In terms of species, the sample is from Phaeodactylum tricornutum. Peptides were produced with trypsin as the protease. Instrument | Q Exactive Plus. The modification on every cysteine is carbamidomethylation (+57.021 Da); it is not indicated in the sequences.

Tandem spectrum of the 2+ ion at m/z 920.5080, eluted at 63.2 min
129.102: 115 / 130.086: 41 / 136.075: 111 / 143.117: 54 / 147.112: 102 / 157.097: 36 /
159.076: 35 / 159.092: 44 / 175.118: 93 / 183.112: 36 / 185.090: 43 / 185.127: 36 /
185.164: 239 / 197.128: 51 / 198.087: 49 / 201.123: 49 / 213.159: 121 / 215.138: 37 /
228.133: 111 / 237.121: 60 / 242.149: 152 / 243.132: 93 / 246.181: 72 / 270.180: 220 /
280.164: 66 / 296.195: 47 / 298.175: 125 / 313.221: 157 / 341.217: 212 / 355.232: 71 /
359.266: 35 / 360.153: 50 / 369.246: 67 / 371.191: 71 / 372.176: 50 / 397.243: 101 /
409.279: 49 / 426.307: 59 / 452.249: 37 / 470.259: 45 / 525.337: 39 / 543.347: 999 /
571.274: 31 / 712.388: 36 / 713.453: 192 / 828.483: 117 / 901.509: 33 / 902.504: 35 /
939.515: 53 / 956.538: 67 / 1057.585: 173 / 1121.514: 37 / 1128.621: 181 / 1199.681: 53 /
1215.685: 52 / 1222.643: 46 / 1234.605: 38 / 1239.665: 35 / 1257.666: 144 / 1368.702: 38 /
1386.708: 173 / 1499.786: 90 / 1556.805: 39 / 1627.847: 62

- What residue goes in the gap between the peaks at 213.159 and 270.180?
  Gap: 57.021 | Match: glycine (G) | Residue mass: 57.021

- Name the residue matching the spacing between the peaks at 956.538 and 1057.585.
  The gap is 101.047, which matches threonine (T), residue mass 101.048.

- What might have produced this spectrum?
    LVGALEEATQDGIPSLVK (99%)

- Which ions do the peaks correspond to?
  y5	543.35
a2	185.16
b3	270.18
b4	341.22
y7	713.45
y11	1128.62
y10	1057.59
y13	1386.71
a4	313.22
int(GAL)	242.15
y12	1257.67
int(IPS)	298.18
b2	213.16
y8	828.48
y1-H2O	129.10
int(VGA)	228.13
y1	147.11
int(PSLV)	397.24
int(LE)	243.13
y14	1499.79
y2	246.18
int(GALE)	371.19
y9	956.54
int(IPS-H2O)	280.16
y16	1627.85
y9-NH3	939.52
int(LEE)	372.18
int(SL)	201.12
y9-NH3++	470.26
int(PS)	185.09
y1-NH3	130.09
y5-H2O	525.34
y13-H2O	1368.70
int(LE-CO)	215.14
int(AL)	185.13
int(SL-H2O)	183.11
int(VG)	157.10
b7	712.39
y3	359.27

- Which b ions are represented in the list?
  b2, b3, b4 and b7.

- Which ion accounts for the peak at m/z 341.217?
  The ion b4 accounts for m/z 341.217: the first 4 residues (LVGA), charge 1+.

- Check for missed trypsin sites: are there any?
  There are none.

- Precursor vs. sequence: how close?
  The computed m/z is 920.5067; the error is therefore +1.4 ppm.